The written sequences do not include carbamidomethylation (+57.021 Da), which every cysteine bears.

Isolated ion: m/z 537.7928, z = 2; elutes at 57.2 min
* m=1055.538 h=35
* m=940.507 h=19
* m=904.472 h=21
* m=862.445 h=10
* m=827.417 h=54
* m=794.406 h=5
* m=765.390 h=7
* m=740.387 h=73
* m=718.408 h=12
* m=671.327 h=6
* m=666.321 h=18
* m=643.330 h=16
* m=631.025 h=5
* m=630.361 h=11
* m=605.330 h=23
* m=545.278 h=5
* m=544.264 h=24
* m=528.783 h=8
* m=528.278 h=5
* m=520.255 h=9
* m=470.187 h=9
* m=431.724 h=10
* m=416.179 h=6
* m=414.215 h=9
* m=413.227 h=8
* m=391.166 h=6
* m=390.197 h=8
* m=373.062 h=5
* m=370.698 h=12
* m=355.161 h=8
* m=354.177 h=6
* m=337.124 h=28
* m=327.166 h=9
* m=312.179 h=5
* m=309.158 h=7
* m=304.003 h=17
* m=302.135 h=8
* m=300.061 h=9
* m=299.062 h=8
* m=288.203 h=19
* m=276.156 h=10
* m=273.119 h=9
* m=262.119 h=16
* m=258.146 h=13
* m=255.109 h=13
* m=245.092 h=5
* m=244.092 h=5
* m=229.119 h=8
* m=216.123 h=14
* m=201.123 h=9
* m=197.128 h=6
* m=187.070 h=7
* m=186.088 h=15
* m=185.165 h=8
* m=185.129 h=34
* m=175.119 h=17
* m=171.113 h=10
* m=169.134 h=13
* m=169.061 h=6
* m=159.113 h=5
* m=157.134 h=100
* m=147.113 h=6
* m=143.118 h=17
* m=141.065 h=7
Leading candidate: GLGEITTDIR
Conf.: highly likely
Modified residues: none
Elemental formula: C45H79N13O17
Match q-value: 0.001
From protein: Mitochondrial peptide methionine sulfoxide reductase (msrab, F1R878)
Protein's organism: Danio rerio
Measured neutral mass: 1073.571 Da
Labelled peaks: {"605.330": "y5", "904.472": "y8", "288.203": "y2", "175.119": "y1", "143.118": "a2", "718.408": "y6", "171.113": "b2", "528.783": "precursor-H2O^2+"}

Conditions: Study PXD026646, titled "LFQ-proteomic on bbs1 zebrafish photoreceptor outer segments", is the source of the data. This sample is of Danio rerio origin. Experimental condition: material: photoreceptor outer segments (retina); genotype: bbs1 knockout; time: adult, 5 months; extract: sucrose gradient enriched outer segments. Protease for the digest: trypsin. Fragment spectra were generated by HCD and measured on Q Exactive HF.